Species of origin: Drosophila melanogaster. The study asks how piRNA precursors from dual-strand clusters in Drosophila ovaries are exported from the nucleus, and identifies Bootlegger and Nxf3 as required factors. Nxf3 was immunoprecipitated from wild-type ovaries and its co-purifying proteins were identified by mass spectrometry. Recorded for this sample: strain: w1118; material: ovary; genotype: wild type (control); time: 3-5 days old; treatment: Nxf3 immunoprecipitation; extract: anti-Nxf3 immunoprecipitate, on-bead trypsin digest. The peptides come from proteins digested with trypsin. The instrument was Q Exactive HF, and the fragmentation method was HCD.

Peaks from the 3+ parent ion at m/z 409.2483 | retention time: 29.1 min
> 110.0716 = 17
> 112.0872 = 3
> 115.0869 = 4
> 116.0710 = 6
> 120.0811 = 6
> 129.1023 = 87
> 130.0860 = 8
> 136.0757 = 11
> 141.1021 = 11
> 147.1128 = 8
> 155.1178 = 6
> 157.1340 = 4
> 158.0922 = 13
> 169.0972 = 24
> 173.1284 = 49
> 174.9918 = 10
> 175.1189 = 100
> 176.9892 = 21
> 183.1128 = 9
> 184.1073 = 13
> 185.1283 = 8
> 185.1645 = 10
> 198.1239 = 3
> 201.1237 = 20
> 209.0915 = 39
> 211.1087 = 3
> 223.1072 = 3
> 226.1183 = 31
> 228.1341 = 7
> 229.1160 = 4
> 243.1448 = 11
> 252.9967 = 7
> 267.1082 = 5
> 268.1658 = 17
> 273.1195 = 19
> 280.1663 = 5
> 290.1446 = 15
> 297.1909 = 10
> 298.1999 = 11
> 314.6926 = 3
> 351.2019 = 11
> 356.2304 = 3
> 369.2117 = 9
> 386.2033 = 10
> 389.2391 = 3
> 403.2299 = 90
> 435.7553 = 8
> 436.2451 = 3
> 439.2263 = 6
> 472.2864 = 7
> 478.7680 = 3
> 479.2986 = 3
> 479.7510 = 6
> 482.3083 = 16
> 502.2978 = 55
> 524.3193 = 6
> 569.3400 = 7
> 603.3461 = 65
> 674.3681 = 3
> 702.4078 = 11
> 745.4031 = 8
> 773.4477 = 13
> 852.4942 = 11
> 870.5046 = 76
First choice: INKPAVTVLDR
Est. probability: 99%
Other contenders: none
Chemical formula: C54H96N16O16 | Monoisotopic mass: 1224.7190 Da | Mass error: +3.3 ppm | Share of listed intensity explained: 63% | Bond coverage: 9 of 10 | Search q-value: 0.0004 | Neutral mass: 1224.723 Da
Peak assignments:
mz,ion
175.1189,y1
290.1446,y2
403.2299,y3
502.2978,y4
603.3461,y5
702.4078,y6
773.4477,y7
870.5046,y8
435.7553,y8^2
228.1341,b2
356.2304,b3
524.3193,b5
158.0922,y1-NH3
273.1195,y2-NH3
386.2033,y3-NH3
852.4942,y8-H2O
211.1087,b2-NH3
141.1021,internal-PA-CO
169.0972,internal-PA
173.1284,internal-VT-CO
183.1128,internal-VT-H2O
201.1237,internal-VT
229.1160,internal-LD
243.1448,internal-NK
268.1658,internal-PAV
297.1909,internal-KPA
369.2117,internal-PAVT
112.0872,R-NH3 immonium